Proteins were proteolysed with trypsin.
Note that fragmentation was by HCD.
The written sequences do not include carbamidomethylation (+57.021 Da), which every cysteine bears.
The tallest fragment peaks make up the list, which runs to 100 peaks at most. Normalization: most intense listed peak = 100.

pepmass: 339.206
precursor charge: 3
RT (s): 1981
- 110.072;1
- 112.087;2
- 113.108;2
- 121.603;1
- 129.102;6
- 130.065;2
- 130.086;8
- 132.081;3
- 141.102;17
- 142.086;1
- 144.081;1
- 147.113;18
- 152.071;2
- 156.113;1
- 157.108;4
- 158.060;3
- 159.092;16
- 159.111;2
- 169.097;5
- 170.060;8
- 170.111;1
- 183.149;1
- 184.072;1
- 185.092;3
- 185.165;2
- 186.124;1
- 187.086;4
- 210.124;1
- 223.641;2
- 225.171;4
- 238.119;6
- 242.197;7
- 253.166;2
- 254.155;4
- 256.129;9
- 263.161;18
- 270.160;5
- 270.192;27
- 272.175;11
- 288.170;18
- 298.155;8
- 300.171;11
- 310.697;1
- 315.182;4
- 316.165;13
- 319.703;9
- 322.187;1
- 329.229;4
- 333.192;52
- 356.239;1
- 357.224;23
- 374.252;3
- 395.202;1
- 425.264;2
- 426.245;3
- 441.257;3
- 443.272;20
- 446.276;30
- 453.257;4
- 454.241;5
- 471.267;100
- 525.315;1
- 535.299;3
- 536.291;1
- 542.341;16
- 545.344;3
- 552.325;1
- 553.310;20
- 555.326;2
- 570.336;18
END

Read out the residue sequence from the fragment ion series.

Since the precursor at m/z 339.206 has charge 3+, its neutral mass is 1014.596 Da.

y ladder as read from the C-terminus, with water plus a proton (19.018) as the base:
y1 147.113: +128.095 = K
y2 333.192: +186.079 = W
y3 446.276: +113.084 = L/I
y4 545.344: +99.068 = V
Remaining mass between the last y ion and MH+: 470.26 = a gap that this step does not resolve

Series: b; read from: N-terminus; start: a proton (1.007):
b2 270.192: +269.185 = tentatively L/I + R, order unknown
b3 357.224: +87.032 = S
b4 471.267: +114.043 = N
b5 570.336: +99.069 = V
MH+ less water exceeds the last b ion by 427.26, corresponding to a gap that this step does not resolve

These singly charged ions give only part of the sequence: <269.185>SNVLWK. Read L as L or I.

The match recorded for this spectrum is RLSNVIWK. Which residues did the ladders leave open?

The gap of 269.185 is RL, calculated 269.185.
The peptide's calculated mass is 1014.597 Da.

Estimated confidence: very strong, 99%
Fragment ions:
* 147.113 = y1 +K
* 333.192 = y2 +W
* 446.276 = y3 +I
* 223.641 = y3^2+
* 545.344 = y4 +V
* 270.192 = b2 +RL
* 357.224 = b3 +S
* 471.267 = b4 +N
* 570.336 = b5 +V
* 129.102 = y1-H2O
* 130.086 = y1-NH3
* 315.182 = y2-H2O
* 316.165 = y2-NH3
* 253.166 = b2-NH3
* 170.111 = b3-H2O^2+
* 453.257 = b4-H2O
* 454.241 = b4-NH3
* 552.325 = b5-H2O
* 553.310 = b5-NH3
* 426.245 = b7-H2O^2+
* 242.197 = a2
* 329.229 = a3
* 443.272 = a4
* 542.341 = a5
* 272.175 = IW-CO internal
* 300.171 = IW internal
* 112.087 = immonium R-NH3
* 159.092 = immonium W